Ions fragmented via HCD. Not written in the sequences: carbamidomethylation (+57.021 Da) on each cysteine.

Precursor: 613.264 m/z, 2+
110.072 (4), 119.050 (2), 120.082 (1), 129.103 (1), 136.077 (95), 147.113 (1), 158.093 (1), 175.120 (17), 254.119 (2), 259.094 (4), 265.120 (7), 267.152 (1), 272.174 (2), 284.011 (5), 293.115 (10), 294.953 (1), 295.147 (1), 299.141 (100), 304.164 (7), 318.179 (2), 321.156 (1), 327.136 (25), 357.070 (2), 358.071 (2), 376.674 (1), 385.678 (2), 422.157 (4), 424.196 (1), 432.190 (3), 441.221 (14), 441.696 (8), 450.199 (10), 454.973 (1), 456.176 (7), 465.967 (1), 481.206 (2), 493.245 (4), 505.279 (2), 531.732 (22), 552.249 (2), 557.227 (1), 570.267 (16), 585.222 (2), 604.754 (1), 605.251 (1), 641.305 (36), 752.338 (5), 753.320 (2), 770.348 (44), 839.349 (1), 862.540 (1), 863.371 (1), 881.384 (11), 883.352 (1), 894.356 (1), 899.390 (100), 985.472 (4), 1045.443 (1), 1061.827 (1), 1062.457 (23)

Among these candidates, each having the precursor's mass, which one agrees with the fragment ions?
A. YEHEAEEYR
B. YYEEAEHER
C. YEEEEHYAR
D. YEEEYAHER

Answer: B
b and y ions matched: 4 for A, 15 for B, 5 for C and 7 for D.

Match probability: 0.99
Explained peaks:
299.141,a2
899.390,y7
136.077,imm. Y
770.348,y6
641.305,y5
327.136,b2
1062.457,y8
531.732,y8 2+
175.120,y1
570.267,y4
441.221,y3
881.384,y7-H2O
293.115,internal-YE
450.199,y7 2+
456.176,b3
304.164,y2
265.120,internal-YE-CO
752.338,y6-H2O
110.072,imm. H
259.094,internal-EE
422.157,internal-YEE
753.320,y6-NH3
385.678,y6 2+
585.222,b4
321.156,y5 2+
424.196,y3-NH3
158.093,y1-NH3
605.251,prec-NH3 2+ M+1
604.754,prec-NH3 2+
557.227,a4
376.674,y6-H2O 2+